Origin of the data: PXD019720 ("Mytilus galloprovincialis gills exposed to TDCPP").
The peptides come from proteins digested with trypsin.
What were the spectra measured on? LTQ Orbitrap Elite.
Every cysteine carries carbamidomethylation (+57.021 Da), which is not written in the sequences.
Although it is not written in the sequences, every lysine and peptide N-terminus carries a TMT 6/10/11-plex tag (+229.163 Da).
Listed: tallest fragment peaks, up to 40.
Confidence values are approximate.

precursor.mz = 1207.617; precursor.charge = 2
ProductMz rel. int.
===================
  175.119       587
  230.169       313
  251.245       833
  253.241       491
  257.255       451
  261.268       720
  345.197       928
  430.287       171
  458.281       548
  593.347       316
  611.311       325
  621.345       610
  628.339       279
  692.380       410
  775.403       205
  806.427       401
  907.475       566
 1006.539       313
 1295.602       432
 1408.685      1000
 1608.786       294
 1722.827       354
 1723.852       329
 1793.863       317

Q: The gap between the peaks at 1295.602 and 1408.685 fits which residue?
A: Gap of 113.083 observed, consistent with residue mass 113.084 for leucine or isoleucine (L/I).

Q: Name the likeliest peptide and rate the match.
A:
1. DLYANTVLSGGSTMFPGIADR (high, 99%)

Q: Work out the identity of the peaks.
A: 175.119: y1 | 230.169: tag ion | 345.197: b1 | 430.287: a2 | 458.281: b2 | 593.347: a3 | 611.311: y6-17 | 621.345: b3 | 628.339: y6 | 692.380: b4 | 775.403: y7 | 806.427: b5 | 907.475: b6 | 1006.539: b7 | 1295.602: y13 | 1408.685: y14

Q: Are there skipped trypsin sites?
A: Zero.

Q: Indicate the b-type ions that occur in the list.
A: b1, b2, b3, b4, b5, b6 and b7.

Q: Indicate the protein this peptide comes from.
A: Actin beta/gamma 1 (MGAL_10B040641, A0A8B6D6Y2), residues 293 to 313 (shared; other genes: 2).